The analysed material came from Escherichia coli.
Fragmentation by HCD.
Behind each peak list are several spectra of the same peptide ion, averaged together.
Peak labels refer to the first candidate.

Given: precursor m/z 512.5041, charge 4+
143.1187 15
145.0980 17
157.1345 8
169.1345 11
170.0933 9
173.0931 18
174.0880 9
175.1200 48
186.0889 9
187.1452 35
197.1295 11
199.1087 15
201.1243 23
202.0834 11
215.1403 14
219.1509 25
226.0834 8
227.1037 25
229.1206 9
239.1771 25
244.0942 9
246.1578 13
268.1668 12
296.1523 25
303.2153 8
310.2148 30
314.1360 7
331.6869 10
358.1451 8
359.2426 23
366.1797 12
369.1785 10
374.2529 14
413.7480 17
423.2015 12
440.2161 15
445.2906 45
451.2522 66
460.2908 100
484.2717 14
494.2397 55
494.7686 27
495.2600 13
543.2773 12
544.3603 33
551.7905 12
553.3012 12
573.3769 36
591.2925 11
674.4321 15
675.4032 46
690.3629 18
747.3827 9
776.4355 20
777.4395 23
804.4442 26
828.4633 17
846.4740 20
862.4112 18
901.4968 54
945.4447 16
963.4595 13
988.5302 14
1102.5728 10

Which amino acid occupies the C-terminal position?
Arginine, i.e. R.

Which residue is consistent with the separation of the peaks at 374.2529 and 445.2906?
The distance between the peaks is 71.0377, which fits the residue mass of alanine (A), 71.0371.

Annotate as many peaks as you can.
145.0980: a_2 | 173.0931: b_2 | 175.1200: y_1 | 268.1668: b_3-H2O | 303.2153: y_2 | 314.1360: int(SPE) | 358.1451: int(PEM) | 374.2529: y_3 | 440.2161: b_5-H2O | 445.2906: y_4 | 451.2522: y_8^2 | 494.7686: y_9^2 | 543.2773: y_10-NH3^2 | 544.3603: y_5 | 551.7905: y_10^2 | 553.3012: b_6-H2O | 675.4032: y_6 | 804.4442: y_7 | 901.4968: y_8 | 945.4447: b_9 | 988.5302: y_9 | 1102.5728: y_10

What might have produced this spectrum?
ATIDGLENMNSPEMVAAKR 0.99